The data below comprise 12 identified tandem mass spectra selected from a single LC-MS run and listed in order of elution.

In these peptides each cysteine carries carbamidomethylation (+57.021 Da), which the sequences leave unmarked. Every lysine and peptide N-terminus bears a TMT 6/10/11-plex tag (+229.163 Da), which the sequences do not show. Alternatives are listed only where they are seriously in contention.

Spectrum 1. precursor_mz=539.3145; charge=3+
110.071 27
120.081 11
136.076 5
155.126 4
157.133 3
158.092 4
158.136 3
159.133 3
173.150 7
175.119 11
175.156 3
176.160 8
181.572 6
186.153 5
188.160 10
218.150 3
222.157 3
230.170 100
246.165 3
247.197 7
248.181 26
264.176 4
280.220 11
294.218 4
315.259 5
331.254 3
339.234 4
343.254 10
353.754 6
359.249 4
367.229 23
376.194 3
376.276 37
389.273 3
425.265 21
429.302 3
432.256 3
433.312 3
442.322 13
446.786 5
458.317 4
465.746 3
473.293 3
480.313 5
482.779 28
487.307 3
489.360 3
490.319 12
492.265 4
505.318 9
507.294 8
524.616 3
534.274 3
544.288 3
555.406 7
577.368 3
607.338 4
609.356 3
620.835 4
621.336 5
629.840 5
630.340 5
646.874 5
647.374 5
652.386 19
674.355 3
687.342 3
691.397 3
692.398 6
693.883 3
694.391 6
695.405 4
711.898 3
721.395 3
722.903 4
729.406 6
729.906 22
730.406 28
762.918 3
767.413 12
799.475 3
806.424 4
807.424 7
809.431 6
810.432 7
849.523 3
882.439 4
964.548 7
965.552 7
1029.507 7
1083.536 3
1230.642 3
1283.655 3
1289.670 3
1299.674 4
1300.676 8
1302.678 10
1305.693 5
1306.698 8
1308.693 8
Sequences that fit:
  KFDDFQ[+0.9840]K (99%)
Modified residues: deamidation on Q6; Calculated mass: 1614.9226 Da; Cleavages seen: 6 of 6; Taxon: Mus musculus
Peak labels:
120.081: imm(F)
230.170: cleaved tag
294.218: b1++
359.249: y1-NH3
376.276: y1
425.265: b3++
482.779: b4++
487.307: y2-H2O
505.318: y2
620.835: b6++
621.336: b6++ iso1
652.386: y3
767.413: y4
849.523: b3
882.439: y5
964.548: b4
965.552: b4 iso1
1029.507: y6

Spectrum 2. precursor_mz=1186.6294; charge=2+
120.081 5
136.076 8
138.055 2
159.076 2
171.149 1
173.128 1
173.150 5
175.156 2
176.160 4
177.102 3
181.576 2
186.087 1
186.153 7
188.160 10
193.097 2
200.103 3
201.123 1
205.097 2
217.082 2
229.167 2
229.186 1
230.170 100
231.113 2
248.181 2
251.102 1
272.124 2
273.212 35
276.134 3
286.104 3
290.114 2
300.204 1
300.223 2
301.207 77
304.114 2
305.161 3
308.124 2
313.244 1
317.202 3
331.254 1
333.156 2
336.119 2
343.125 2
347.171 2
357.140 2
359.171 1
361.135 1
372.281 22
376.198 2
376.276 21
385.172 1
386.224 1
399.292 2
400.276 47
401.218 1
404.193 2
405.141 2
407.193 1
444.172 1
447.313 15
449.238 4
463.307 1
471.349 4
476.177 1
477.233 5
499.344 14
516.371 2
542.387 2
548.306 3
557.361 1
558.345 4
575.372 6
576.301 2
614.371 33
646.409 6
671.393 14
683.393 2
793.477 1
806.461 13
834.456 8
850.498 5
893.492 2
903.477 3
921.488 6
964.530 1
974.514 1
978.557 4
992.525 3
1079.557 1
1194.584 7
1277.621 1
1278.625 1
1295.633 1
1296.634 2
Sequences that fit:
  AVVN[+0.9840]GYSASDTVGAGFAQAK (99%)
Modified residues: deamidation on N4; Calculated mass: 2371.2425 Da; Cleavages seen: 18 of 19; Taxon: Mus musculus
Peak labels:
120.081: imm(F)
136.076: imm(Y)
159.076: int(SA)
173.128: int(TV-CO)
177.102: int(GF-CO)
186.087: int(GAG)
200.103: int(AQ)
201.123: int(TV)
205.097: int(GF)
217.082: int(DT)
230.170: cleaved tag
251.102: int(YS)
272.124: int(VN[+0.9840]G)
273.212: a1
276.134: int(AGF)
286.104: int(SDT-H2O)
290.114: int(GYS-H2O)
301.207: b1
304.114: int(SDT)
308.124: int(GYS)
333.156: int(GAGF)
336.119: int(N[+0.9840]GY)
347.171: int(FAQ)
361.135: int(SASD)
372.281: a2
376.276: y1
400.276: b2
404.193: int(GFAQ)
447.313: y2
471.349: a3
499.344: b3
557.361: y3-H2O
558.345: y3-NH3
575.372: y3
614.371: b4
646.409: y4
671.393: b5
793.477: y5
806.461: a6
834.456: b6
850.498: y6
893.492: a7
903.477: b7-H2O
921.488: b7
964.530: a8
974.514: b8-H2O
978.557: y8
992.525: b8
1079.557: b9
1194.584: b10
1277.621: b11-H2O
1278.625: b11-H2O iso1
1295.633: b11
1296.634: b11 iso1

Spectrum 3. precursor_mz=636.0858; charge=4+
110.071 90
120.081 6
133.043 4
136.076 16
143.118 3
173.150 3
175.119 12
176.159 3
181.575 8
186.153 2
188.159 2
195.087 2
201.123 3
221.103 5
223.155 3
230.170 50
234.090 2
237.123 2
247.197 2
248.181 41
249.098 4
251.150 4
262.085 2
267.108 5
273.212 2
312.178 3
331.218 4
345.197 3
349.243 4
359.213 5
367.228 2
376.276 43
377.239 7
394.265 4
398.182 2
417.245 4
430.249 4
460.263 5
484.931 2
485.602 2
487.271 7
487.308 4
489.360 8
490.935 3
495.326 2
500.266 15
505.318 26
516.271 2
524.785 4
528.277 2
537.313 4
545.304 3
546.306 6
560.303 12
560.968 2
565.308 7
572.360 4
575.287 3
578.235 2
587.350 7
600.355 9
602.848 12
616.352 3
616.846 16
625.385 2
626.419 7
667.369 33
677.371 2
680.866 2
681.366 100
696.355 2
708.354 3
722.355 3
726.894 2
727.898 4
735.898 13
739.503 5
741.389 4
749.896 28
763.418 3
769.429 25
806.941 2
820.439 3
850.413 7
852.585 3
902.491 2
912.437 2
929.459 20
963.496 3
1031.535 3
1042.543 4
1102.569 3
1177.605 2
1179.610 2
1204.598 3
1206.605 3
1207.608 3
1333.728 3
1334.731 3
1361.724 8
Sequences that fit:
  EAGLYREALEHLCTYEK via the M+1 peak (99%)
Modified residues: only the fixed ones; Calculated mass: 2539.3147 Da; Cleavages seen: 15 of 16; Taxon: Mus musculus
Peak labels:
110.071: imm(H)
133.043: imm(C(cam))
136.076: imm(Y)
223.155: int(HL-CO)
230.170: cleaved tag
234.090: int(CT-CO)
249.098: int(EH-H2O)
251.150: int(HL)
262.085: int(CT)
267.108: int(EH)
331.218: a1
359.213: b1
376.276: y1
430.249: b2
460.263: b6++
487.271: b3
487.308: y2-H2O
500.266: b11+++
505.318: y2
516.271: b7-NH3++
524.785: b7++
560.303: b8++
572.360: a4
600.355: b4
616.846: b9++
681.366: b10++
722.355: b16+++
741.389: b11-NH3++
749.896: b11++
763.418: b5
769.429: y4
902.491: b6-NH3
912.437: y5-NH3
929.459: y5
1031.535: b7-NH3
1042.543: y6
1102.569: b8-NH3
1179.610: y7
1333.728: a10
1334.731: a10 iso1
1361.724: b10

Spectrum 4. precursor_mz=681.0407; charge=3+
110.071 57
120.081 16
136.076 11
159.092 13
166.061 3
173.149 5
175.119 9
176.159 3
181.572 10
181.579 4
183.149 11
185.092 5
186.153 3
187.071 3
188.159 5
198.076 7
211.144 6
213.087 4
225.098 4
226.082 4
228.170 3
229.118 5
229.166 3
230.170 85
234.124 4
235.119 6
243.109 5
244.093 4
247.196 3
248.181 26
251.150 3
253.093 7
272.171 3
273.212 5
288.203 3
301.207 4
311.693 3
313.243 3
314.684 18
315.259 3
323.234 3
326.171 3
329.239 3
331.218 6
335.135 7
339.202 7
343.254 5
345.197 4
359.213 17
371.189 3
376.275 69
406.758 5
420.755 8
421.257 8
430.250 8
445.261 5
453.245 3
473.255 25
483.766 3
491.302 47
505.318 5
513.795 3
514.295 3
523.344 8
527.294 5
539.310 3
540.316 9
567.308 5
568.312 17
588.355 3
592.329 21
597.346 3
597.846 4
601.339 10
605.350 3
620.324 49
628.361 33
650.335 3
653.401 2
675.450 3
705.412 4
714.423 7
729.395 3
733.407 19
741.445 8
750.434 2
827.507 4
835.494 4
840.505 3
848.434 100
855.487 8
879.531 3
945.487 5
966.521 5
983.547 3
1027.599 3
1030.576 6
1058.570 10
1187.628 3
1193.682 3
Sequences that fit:
  Q[+0.9840]NFIDPLQNLHDK (98%)
Modified residues: deamidation on Q1; Calculated mass: 2040.1046 Da; Cleavages seen: 12 of 12; Taxon: Mus musculus
Peak labels:
110.071: imm(H)
120.081: imm(F)
183.149: int(PL-CO)
185.092: int(DP-CO)
211.144: int(PL)
213.087: int(DP)
225.098: int(HD-CO)
229.118: int(ID)
230.170: cleaved tag
243.109: int(QN)
251.150: int(LH)
253.093: int(HD)
314.684: y3++
326.171: int(IDP)
331.218: a1
339.202: int(PLQ)
359.213: b1
376.275: y1
445.261: a2
453.245: int(PLQN)
473.255: b2
483.766: y6-NH3++
491.302: y2
592.329: a3
597.346: y8++
597.846: y8++ iso1
620.324: b3
628.361: y3
705.412: a4
733.407: b4
741.445: y4
848.434: b5
855.487: y5
945.487: b6
966.521: y6-NH3
983.547: y6
1030.576: a7
1058.570: b7
1193.682: y8

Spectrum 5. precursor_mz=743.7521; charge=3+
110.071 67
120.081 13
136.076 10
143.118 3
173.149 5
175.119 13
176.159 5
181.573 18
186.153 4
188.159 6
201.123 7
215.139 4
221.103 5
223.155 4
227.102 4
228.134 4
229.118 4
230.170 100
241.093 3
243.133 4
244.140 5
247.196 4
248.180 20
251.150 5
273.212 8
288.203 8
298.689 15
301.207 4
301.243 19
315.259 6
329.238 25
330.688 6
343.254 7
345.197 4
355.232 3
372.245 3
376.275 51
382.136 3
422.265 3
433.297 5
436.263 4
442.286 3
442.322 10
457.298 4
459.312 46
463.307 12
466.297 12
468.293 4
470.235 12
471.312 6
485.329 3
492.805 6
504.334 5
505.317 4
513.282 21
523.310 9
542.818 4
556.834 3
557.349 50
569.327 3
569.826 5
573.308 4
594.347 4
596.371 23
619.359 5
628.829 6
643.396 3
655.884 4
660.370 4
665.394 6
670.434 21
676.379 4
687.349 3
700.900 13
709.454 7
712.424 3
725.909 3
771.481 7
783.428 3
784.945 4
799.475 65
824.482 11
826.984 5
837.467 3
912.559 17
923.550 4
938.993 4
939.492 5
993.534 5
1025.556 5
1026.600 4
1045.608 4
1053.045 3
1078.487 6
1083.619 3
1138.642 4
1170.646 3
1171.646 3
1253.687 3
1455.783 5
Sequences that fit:
  VIDIEINGSAVDLHM[+15.9949]K via the M+1 peak (99%)
Modified residues: oxidation on M15; Calculated mass: 2227.2288 Da; Cleavages seen: 13 of 15; Taxon: Mus musculus
Peak labels:
110.071: imm(H)
230.170: cleaved tag
298.689: y3-CH4SO++
301.243: a1
329.238: b1
330.688: y3++
376.275: y1
442.322: b2
459.312: y2-CH4SO
523.310: y2
557.349: b3
573.308: y8++
596.371: y3-CH4SO
660.370: y3
670.434: b4
709.454: y4-CH4SO
771.481: a5
799.475: b5
824.482: y5-CH4SO
912.559: b6
923.550: y6-CH4SO
1026.600: b7
1083.619: b8
1138.642: y9-CH4SO
1170.646: b9
1171.646: b9 iso1
1455.783: b12

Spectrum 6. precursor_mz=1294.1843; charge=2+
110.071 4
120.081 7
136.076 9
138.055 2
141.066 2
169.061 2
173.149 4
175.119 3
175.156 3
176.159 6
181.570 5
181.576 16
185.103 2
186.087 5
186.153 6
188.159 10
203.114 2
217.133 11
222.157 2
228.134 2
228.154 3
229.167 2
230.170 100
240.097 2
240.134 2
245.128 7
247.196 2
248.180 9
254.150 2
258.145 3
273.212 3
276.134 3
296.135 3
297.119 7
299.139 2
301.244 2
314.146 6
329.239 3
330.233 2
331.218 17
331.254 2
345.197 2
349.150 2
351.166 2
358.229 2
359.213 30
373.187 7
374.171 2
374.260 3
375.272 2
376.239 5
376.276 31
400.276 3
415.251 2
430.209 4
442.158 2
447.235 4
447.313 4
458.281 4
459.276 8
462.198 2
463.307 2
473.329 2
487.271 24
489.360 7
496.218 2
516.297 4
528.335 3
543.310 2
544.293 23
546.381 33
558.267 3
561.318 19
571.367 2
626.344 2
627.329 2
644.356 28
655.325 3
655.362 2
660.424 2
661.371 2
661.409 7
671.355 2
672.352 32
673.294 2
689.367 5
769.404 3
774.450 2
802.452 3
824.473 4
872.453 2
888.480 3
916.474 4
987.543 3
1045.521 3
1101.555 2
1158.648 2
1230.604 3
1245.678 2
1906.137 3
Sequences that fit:
  EQGQPFQGQLSGLYYN[+0.9840]GLK via the M+1 peak (90%)
Modified residues: deamidation on N16; Calculated mass: 2585.3531 Da; Cleavages seen: 13 of 18; Taxon: Mus musculus
Peak labels:
120.081: imm(F)
136.076: imm(Y)
230.170: cleaved tag
240.134: int(LSG-H2O)
258.145: int(LSG)
314.146: int(QGQ)
331.218: a1
359.213: b1
373.187: int(QPF)
376.276: y1
430.209: int(GQPF)
442.158: int(YYN[+0.9840])
459.276: a2
487.271: b2
489.360: y2
516.297: a3
544.293: b3
546.381: y3
558.267: int(PFQGQ)
644.356: a4
655.325: b4-NH3
661.409: y4
671.355: int(PFQGQL)
672.352: b4
769.404: b5
824.473: y5
888.480: a6
916.474: b6
987.543: y6
1101.555: b8

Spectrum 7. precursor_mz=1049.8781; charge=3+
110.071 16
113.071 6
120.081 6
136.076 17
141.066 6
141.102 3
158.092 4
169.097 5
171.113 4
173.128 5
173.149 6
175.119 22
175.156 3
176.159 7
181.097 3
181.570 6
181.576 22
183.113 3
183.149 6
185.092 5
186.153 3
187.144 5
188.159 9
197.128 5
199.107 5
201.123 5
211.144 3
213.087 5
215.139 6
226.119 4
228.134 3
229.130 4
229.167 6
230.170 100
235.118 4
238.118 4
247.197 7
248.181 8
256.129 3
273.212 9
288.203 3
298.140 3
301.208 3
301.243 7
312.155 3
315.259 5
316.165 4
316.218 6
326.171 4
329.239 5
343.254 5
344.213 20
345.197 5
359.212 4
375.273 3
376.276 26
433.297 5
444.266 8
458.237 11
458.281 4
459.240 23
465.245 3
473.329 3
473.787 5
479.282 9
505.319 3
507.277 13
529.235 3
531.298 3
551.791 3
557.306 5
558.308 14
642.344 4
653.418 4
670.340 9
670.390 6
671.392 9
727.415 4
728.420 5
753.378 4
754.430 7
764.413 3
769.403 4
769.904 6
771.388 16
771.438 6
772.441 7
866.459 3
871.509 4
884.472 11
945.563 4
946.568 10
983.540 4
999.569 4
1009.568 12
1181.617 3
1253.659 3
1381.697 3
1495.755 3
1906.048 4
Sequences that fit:
  NYYTIVTEAPLDREAGDSYTLTVVAR via the M+1 peak (90%)
Modified residues: only the fixed ones; Calculated mass: 3145.6134 Da; Cleavages seen: 10 of 25; Taxon: Mus musculus
Peak labels:
136.076: imm(Y)
158.092: y1-NH3
175.119: y1
229.130: y2-NH3
230.170: cleaved tag
298.140: int(EAP)
316.218: a1
326.171: int(PLD)
344.213: b1
479.282: a2
507.277: b2
642.344: a3
670.340: b3
753.378: b4-H2O
769.403: y14++
769.904: y14++ iso1
771.388: b4
866.459: b5-H2O
884.472: b5
983.540: b6
1009.568: y9
1181.617: y11

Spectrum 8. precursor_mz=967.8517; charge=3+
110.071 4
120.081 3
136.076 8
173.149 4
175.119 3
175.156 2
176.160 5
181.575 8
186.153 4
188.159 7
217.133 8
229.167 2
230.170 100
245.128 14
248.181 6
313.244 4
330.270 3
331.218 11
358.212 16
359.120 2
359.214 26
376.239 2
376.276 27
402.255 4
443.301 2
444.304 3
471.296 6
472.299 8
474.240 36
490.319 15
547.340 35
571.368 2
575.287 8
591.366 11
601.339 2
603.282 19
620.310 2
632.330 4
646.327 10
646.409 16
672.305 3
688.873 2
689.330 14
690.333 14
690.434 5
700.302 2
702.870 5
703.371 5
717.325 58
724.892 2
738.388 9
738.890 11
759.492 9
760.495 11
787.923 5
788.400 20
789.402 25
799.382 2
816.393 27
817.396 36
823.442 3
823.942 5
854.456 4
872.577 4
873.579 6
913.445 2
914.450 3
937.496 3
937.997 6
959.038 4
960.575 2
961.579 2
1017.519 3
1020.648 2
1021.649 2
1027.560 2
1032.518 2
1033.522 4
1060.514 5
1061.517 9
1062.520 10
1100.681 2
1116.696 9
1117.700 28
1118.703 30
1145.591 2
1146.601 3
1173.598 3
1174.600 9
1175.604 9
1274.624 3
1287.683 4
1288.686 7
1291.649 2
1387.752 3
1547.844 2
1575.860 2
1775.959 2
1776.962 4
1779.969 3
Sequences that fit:
  ELENRYQELAVALDSSYVTNK via the M+1 peak (99%)
Modified residues: only the fixed ones; Calculated mass: 2899.5333 Da; Cleavages seen: 13 of 20; Taxon: Mus musculus
Peak labels:
136.076: imm(Y)
230.170: cleaved tag
331.218: a1
359.214: b1
376.276: y1
444.304: a2
472.299: b2
490.319: y2
591.366: y3
601.339: b3
646.327: b8++
690.434: y4
702.870: b9++
703.371: b9++ iso1
738.388: b10++
738.890: b10++ iso1
787.923: b11++
823.442: b12++
823.942: b12++ iso1
854.456: b5-NH3
937.496: b14++
937.997: b14++ iso1
1017.519: b6-NH3
1027.560: y7
1274.624: b8-NH3
1291.649: b8

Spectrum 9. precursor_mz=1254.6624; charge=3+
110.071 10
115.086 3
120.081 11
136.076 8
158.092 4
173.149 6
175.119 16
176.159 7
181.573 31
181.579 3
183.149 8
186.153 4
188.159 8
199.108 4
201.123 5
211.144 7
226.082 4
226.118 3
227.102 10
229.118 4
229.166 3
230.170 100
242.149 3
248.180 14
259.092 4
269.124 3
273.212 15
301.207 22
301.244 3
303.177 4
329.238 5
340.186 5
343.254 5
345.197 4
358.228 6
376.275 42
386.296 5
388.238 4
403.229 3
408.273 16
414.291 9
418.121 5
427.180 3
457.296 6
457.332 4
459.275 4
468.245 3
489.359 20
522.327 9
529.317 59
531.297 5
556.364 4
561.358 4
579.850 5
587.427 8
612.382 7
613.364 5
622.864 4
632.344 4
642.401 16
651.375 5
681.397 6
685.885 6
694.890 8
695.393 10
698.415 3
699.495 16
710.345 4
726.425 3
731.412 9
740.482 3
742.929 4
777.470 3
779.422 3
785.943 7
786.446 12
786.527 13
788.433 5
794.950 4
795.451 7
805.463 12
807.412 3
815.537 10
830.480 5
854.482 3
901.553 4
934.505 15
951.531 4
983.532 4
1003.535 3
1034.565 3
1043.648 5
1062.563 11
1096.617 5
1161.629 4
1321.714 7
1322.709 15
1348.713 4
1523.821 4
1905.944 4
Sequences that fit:
  KLDLDNSGSLSVEEFM[+15.9949]SLPELQ[+0.9840]QNPLVQR (90%)
Modified residues: oxidation on M16 and deamidation on Q22; Calculated mass: 3760.9599 Da; Cleavages seen: 15 of 28; Taxon: Mus musculus
Peak labels:
120.081: imm(F)
158.092: y1-NH3
175.119: y1
230.170: cleaved tag
303.177: y2
408.273: b3++
522.327: b5++
587.427: b1
612.382: y5
622.864: b7++
651.375: b8++
685.885: b9-H2O++
694.890: b9++
695.393: b9++ iso1
726.425: y6
785.943: b11-H2O++
786.446: b11-H2O++ iso1
794.950: b11++
795.451: b11++ iso1
815.537: b3
854.482: y7
983.532: y8
1043.648: b5
1096.617: y9
1322.709: y11

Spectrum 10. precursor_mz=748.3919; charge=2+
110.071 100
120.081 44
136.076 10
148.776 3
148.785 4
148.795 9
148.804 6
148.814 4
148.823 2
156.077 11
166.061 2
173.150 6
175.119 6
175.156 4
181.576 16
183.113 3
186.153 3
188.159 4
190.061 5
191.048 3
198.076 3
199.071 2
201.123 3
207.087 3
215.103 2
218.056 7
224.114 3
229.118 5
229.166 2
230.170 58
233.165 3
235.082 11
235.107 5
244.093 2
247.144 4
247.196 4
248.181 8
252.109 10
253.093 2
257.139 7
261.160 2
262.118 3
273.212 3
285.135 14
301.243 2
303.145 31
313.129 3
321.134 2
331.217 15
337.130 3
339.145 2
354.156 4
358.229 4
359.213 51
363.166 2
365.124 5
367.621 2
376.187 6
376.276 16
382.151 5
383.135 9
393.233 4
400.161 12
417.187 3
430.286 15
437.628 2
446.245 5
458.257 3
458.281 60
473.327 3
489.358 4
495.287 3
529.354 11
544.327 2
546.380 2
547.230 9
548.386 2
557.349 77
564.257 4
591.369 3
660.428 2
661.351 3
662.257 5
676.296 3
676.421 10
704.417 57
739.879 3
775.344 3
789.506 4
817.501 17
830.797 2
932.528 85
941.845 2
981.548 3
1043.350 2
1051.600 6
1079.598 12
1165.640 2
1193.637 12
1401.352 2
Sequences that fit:
  EVVFLDFNHF (99%)
Modified residues: only the fixed ones; Calculated mass: 1494.7710 Da; Cleavages seen: 8 of 9; Taxon: Mus musculus
Peak labels:
110.071: imm(H)
120.081: imm(F)
201.123: int(LD-CO)
224.114: int(NH-CO)
229.118: int(LD)
230.170: cleaved tag
233.165: int(FL-CO)
247.144: int(VF)
252.109: int(NH)
261.160: int(FL)
262.118: int(FN)
285.135: y2-H2O
303.145: y2
331.217: a1
359.213: b1
376.187: int(FLD)
400.161: y3-NH3
417.187: y3
430.286: a2
458.281: b2
529.354: a3
547.230: y4-NH3
557.349: b3
564.257: y4
662.257: y5-NH3
676.421: a4
704.417: b4
739.879: parent-NH3++
775.344: y6-NH3
789.506: a5
817.501: b5
932.528: b6
1051.600: a7
1079.598: b7
1165.640: a8
1193.637: b8

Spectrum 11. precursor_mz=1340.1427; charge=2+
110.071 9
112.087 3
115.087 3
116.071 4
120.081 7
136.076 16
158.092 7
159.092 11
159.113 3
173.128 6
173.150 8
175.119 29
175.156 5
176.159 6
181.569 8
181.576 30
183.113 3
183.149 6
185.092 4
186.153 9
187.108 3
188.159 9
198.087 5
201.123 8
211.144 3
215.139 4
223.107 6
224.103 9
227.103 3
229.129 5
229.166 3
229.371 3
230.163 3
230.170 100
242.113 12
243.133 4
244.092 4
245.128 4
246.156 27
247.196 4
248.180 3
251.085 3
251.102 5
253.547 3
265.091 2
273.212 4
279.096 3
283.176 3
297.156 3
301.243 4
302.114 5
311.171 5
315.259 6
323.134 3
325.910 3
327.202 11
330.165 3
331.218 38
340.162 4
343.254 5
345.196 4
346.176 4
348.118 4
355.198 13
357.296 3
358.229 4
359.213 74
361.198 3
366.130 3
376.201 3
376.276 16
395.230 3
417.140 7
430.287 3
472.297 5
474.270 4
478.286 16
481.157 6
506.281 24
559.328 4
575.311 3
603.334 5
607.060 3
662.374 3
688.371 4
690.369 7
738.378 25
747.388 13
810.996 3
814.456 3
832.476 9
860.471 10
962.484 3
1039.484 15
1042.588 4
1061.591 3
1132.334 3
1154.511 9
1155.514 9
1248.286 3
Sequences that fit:
  EFPSGLISVSYDDWDYSLEAR via the M+1 peak (99%)
Modified residues: only the fixed ones; Calculated mass: 2677.2751 Da; Cleavages seen: 12 of 20; Taxon: Mus musculus
Peak labels:
112.087: imm(R-NH3)
120.081: imm(F)
136.076: imm(Y)
158.092: y1-NH3
159.092: imm(W)
159.113: int(SV-CO)
173.128: int(IS-CO)
175.119: y1
183.113: int(IS-H2O)
185.092: int(PS)
187.108: int(SV)
201.123: int(IS)
215.139: int(LE-CO)
223.107: int(SY-CO)
224.103: int(PSG-H2O)
229.129: y2-NH3
230.170: cleaved tag
242.113: int(PSG)
243.133: int(LE)
245.128: int(FP)
246.156: y2
251.102: int(SY)
279.096: int(YD)
302.114: int(DW)
330.165: int(SLE)
331.218: a1
348.118: int(SYD-H2O)
355.198: int(PSGL)
359.213: b1
366.130: int(SYD)
417.140: int(DDW)
478.286: a2
481.157: int(SYDD)
506.281: b2
575.311: y5
603.334: b3
662.374: a4
690.369: b4
738.378: y6
747.388: b5
832.476: a6
860.471: b6
1039.484: y8
1154.511: y9
1155.514: y9 iso1

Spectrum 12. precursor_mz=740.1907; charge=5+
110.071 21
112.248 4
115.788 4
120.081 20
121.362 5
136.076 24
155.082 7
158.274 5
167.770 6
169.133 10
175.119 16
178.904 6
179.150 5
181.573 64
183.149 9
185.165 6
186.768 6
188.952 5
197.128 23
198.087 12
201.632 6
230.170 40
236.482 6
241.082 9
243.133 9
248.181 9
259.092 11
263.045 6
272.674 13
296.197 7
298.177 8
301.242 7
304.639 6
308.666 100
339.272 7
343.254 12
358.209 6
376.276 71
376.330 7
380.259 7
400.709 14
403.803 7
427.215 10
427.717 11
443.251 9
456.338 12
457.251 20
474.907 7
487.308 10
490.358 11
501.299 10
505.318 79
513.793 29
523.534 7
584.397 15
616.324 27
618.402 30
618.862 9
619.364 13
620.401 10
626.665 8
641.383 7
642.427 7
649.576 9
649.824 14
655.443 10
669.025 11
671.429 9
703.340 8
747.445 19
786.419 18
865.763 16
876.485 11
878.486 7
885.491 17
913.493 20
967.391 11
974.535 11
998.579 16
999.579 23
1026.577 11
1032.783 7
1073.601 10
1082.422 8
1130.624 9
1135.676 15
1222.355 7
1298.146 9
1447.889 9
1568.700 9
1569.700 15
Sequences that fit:
  RDDPSIIPILYDHEHATFEDILEEIEK via the M+1 peak (90%)
Modified residues: only the fixed ones; Calculated mass: 3694.9136 Da; Cleavages seen: 11 of 26; Taxon: Mus musculus
Peak labels:
110.071: imm(H)
120.081: imm(F)
136.076: imm(Y)
230.170: cleaved tag
241.082: int(EE-H2O)
243.133: int(LE)
259.092: int(EE)
298.177: int(PSI)
308.666: b3++
376.276: y1
400.709: b5++
457.251: b6++
487.308: y2-H2O
501.299: b2
505.318: y2
513.793: b7++
616.324: b3
618.402: y3
618.862: b9++
619.364: b9++ iso1
747.445: y4
876.485: y5
913.493: b6
998.579: a7
999.579: a7 iso1
1026.577: b7

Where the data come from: The sample analysed here came from Mus musculus. Hippocampus lysis, trypsin digestion, TMT 10-plex labelling, pooling, C18 cleanup, sequential TiO2/Fe-NTA phosphoenrichment (flow-through for total proteome), high-pH reversed-phase fractionation; DDA on Orbitrap Eclipse with HCD MS2 or SPS MS3. Recorded for this sample: strain: C57BL/6J background; material: hippocampus; time: postnatal day 20; extract: total proteome (phospho-enrichment flow-through), high-pH reversed-phase fraction; tmt mix: 5 control and 5 Ndr1/2 double knockout hippocampi; fraction: high-pH fraction 4. The proteins underwent trypsin digestion. The peptide ions were fragmented by HCD; the mass spectrometer was Orbitrap Eclipse.